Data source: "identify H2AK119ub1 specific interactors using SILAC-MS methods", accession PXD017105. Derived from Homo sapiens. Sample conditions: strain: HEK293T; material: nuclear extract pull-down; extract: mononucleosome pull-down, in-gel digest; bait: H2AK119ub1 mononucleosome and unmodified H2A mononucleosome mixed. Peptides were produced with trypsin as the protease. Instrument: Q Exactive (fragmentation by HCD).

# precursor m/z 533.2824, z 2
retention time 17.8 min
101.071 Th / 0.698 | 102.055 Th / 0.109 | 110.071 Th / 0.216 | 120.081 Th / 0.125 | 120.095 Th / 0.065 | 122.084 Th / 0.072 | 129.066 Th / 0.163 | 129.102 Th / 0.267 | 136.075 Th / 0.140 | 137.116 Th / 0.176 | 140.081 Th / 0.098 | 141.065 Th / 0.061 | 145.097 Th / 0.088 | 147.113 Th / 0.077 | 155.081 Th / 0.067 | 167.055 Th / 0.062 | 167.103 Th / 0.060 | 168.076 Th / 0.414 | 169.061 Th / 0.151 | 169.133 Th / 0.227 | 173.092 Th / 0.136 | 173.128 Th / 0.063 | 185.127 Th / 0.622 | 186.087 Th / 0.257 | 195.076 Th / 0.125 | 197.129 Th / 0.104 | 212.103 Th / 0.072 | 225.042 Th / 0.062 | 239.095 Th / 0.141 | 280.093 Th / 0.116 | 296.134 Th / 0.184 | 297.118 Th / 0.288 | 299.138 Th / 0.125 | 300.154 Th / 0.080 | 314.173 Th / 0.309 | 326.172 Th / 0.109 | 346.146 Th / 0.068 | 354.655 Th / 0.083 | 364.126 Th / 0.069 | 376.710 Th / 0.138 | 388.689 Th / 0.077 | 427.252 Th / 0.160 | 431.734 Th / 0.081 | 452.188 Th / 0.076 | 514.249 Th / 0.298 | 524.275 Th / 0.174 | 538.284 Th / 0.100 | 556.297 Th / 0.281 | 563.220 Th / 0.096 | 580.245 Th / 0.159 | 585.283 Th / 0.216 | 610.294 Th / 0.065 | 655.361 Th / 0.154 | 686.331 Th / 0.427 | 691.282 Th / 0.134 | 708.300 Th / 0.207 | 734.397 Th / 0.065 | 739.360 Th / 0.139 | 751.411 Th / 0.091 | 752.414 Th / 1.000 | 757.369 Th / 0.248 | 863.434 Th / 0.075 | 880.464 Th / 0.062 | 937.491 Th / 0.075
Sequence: QGQPVEIER[+10.0083] (near certain)
Chemical formula: C38[13C]6H74N10[15N]4O16
Precursor mass error: +1.2 ppm
Share of listed intensity explained: 53%
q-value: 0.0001
Neutral mass: 1064.550 Da
Fragment ions:
mz,ion
185.13,y1
314.17,y2
427.25,y3
556.30,y4
655.36,y5
752.41,y6
376.71,y6²⁺
880.46,y7
937.49,y8
186.09,b2
538.28,y4-H2O
431.73,y7-H2O²⁺
168.08,b2-H2O
169.06,b2-NH3
296.13,b3-H2O
297.12,b3-NH3
863.43,b8-H2O
101.07,a1
524.28,prec-H2O²⁺
169.13,internal PV-CO
197.13,internal PV
326.17,internal PVE
102.06,imm E